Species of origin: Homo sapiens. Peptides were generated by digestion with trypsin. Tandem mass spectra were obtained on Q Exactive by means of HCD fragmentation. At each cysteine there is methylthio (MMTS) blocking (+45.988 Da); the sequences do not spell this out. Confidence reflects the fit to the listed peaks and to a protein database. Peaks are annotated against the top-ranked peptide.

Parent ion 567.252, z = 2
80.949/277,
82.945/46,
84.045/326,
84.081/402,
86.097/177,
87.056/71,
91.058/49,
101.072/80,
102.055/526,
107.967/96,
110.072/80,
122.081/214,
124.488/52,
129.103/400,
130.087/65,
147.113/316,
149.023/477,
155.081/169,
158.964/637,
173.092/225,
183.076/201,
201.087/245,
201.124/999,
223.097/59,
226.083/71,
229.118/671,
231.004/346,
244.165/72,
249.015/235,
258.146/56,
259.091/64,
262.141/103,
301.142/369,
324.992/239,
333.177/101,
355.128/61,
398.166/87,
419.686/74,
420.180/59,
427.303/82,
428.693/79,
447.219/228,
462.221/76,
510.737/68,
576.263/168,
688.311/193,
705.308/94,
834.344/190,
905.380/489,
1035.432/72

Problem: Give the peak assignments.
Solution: y1+ +K = 147.113, y2+ +D = 262.141, y3+ +A = 333.177, y4+ +N = 447.219, y5+ +E = 576.263, y6+ +E = 705.308, y7+ +E = 834.344, y8+ +A = 905.380, b2+ +VE = 229.118, y1-H2O+ = 129.103, y1-NH3+ = 130.087, a2+ = 201.124, immonium E-H2O = 84.045, immonium K-NH3 = 84.081, immonium N = 87.056, immonium E = 102.055

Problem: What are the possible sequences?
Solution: VEAEEENADK
Confidence in the match: very high